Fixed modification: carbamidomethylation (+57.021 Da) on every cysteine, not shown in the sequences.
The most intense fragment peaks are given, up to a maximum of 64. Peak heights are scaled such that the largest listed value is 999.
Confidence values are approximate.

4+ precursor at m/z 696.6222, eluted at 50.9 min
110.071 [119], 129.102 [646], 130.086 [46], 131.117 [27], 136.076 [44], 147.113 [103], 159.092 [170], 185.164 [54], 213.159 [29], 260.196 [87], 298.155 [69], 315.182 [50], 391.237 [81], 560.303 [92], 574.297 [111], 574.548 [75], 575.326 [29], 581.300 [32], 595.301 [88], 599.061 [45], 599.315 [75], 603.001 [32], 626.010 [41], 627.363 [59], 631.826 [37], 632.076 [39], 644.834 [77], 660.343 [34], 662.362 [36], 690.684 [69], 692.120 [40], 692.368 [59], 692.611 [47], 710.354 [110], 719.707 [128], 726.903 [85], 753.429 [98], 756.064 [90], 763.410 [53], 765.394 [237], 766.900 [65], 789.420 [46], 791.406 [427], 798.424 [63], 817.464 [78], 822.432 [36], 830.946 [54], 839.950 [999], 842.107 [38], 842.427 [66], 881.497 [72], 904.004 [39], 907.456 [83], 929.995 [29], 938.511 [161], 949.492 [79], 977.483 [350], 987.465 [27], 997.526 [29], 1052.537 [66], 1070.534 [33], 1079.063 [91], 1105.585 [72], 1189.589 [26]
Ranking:
1. YRALASEWKPEIRLPSGSDHVMLK	near certain, 99%
Mods: none; Formula: C125H199N35O35S; Error: +0.3 ppm; Matched intensity: 68%; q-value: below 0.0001; Protein: Neural cell adhesion molecule 1 (Ncam1, P13595); Protein positions: 639-662; Organism: Mus musculus; Measured neutral mass: 2782.460 Da
Marked peaks:
110.071 [119] [imm(H)], 129.102 [646] [y1-18], 130.086 [46] [y1-17], 131.117 [27] [n/a], 136.076 [44] [imm(Y)], 147.113 [103] [y1], 159.092 [170] [imm(W)], 185.164 [54] [n/a], 213.159 [29] [n/a], 260.196 [87] [y2], 298.155 [69] [n/a], 315.182 [50] [internal-WK], 391.237 [81] [y3], 560.303 [92] [y15^3], 574.297 [111] [n/a], 574.548 [75] [n/a], 575.326 [29] [b5], 581.300 [32] [n/a], 595.301 [88] [n/a], 599.061 [45] [n/a], 599.315 [75] [n/a], 603.001 [32] [y16^3], 626.010 [41] [n/a], 627.363 [59] [y5], 631.826 [37] [n/a], 632.076 [39] [n/a], 644.834 [77] [n/a], 660.343 [34] [n/a], 662.362 [36] [b6], 690.684 [69] [n/a], 692.120 [40] [parent-18^4], 692.368 [59] [parent-17^4], 692.611 [47] [n/a], 710.354 [110] [n/a], 719.707 [128] [b19^3], 726.903 [85] [y13^2], 753.429 [98] [n/a], 756.064 [90] [n/a], 763.410 [53] [a7], 765.394 [237] [b20^3], 766.900 [65] [n/a], 789.420 [46] [n/a], 791.406 [427] [b7], 798.424 [63] [b21^3], 817.464 [78] [n/a], 822.432 [36] [n/a], 830.946 [54] [y15-18^2], 839.950 [999] [y15^2], 842.107 [38] [n/a], 842.427 [66] [n/a], 881.497 [72] [n/a], 904.004 [39] [y16^2], 907.456 [83] [n/a], 929.995 [29] [n/a], 938.511 [161] [n/a], 949.492 [79] [a8], 977.483 [350] [b8], 987.465 [27] [n/a], 997.526 [29] [n/a], 1052.537 [66] [n/a], 1070.534 [33] [y10], 1079.063 [91] [b19^2], 1105.585 [72] [b9], 1189.589 [26] [n/a]

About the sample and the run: Species in the dataset: Homo sapiens and Mus musculus. Recorded for this sample: strain: C57BL/6; material: cerebellum; genotype: Sacs knockout; extract: whole tissue lysate (8 M urea); method: Orbitrap Exploris 480. Digestion enzyme: trypsin. Fragmentation: HCD.